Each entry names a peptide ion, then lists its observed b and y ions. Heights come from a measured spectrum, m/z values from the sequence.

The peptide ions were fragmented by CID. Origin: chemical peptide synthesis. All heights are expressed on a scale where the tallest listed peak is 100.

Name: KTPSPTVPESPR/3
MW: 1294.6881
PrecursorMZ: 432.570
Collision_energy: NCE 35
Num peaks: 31
164.105 1 b3^2
175.119 1 y1
180.106 1 y3^2
230.150 1 b2
256.147 1 b5^2
272.172 1 y2
293.153 100 y5^2
306.671 1 b6^2
327.203 1 b3
342.687 5 y6^2
356.205 17 b7^2
359.204 1 y3
404.732 2 b8^2
414.235 1 b4
441.738 1 y8^2
469.253 1 b9^2
485.254 1 y9^2
488.246 2 y4
511.287 1 b5
512.769 1 b10^2
533.780 1 y10^2
561.295 1 b11^2
584.304 1 y11^2
585.299 36 y5
612.335 5 b6
684.367 1 y6
711.404 35 b7
785.415 1 y7
808.456 1 b8
937.499 1 b9
969.500 1 y9

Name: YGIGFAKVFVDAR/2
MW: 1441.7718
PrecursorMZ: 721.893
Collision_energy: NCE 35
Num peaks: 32
221.092 2 b2
246.156 53 y2
334.176 3 b3
353.698 1 y6^2
361.183 11 y3
369.203 1 b7^2
391.198 5 b4
453.264 6 y8^2
460.251 20 y4
492.271 4 b9^2
526.798 10 y9^2
538.266 10 b5
555.309 59 y10^2
599.319 5 b11^2
607.320 85 y5
609.303 16 b6
611.851 43 y11^2
634.837 8 b12^2
640.362 38 y12^2
706.388 100 y6
737.398 13 b7
834.483 72 y7
836.466 42 b8
905.520 80 y8
983.535 9 b9
1052.589 24 y9
1082.603 9 b10
1109.610 34 y10
1197.630 78 b11
1222.694 2 y11
1268.667 5 b12
1279.716 2 y12

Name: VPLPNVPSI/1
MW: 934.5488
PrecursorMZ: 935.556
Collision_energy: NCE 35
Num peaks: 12
310.213 1 b3
316.187 10 y3
407.265 1 b4
415.255 4 y4
521.308 24 b5
529.298 1 y5
620.377 100 b6
626.351 51 y6
717.429 2 b7
739.435 11 y7
804.461 5 b8
836.488 6 y8

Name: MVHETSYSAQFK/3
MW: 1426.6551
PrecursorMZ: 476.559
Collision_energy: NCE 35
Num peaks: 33
147.113 1 y1
231.116 2 b2
247.142 3 y4^2
249.112 1 b4^2
290.658 20 y5^2
294.181 9 y2
299.636 5 b5^2
343.152 10 b6^2
368.175 4 b3
372.190 35 y6^2
415.706 23 y7^2
422.240 12 y3
424.684 20 b7^2
466.230 1 y8^2
468.200 11 b8^2
493.277 35 y4
497.218 1 b4
503.719 2 b9^2
567.748 7 b10^2
580.309 100 y5
598.265 6 b5
599.280 8 y10^2
641.282 5 b11^2
648.815 18 y11^2
685.297 24 b6
743.372 20 y6
830.404 9 y7
848.361 7 b7
931.452 1 y8
935.393 2 b8
1006.430 1 b9
1060.495 1 y9
1134.488 1 b10

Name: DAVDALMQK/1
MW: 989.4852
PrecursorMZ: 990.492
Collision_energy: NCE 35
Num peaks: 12
286.140 2 b3
401.167 7 b4
406.212 60 y3
472.204 27 b5
519.296 24 y4
585.288 83 b6
590.333 100 y5
705.360 41 y6
716.328 54 b7
804.428 18 y7
844.387 33 b8
875.466 73 y8

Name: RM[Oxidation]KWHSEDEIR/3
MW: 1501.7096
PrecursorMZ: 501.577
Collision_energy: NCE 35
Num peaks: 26
175.119 9 y1
209.126 1 y3^2
288.203 86 y2
304.144 1 b2
331.161 1 y5^2
374.677 2 y6^2
378.192 41 b5^2
417.246 18 y3
421.708 8 b6^2
432.239 6 b3
443.207 14 y7^2
486.229 16 b7^2
532.273 11 y4
536.246 7 y8^2
543.743 20 b8^2
600.294 12 y9^2
608.264 100 b9^2
618.318 4 b4
661.315 12 y5
664.806 15 b10^2
673.812 4 y10^2
748.347 44 y6
755.377 3 b5
842.409 1 b6
885.406 4 y7
1071.485 1 y8

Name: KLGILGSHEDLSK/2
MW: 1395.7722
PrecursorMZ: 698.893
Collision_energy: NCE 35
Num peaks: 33
234.145 10 y2
242.186 5 b2
299.208 3 b3
335.218 1 b7^2
347.229 28 y3
408.198 2 y7^2
412.292 16 b4
436.709 4 y8^2
462.256 21 y4
468.269 3 b9^2
493.251 14 y9^2
525.376 37 b5
525.783 37 b10^2
549.793 3 y10^2
578.304 40 y11^2
582.325 26 b11^2
582.397 26 b6
591.298 17 y5
625.841 24 b12^2
634.846 89 y12^2
669.429 10 b7
728.357 15 y6
806.488 11 b8
815.389 19 y7
872.411 100 y8
935.531 20 b9
985.495 82 y9
1050.558 46 b10
1098.579 8 y10
1155.600 43 y11
1163.642 29 b11
1250.674 19 b12
1268.684 20 y12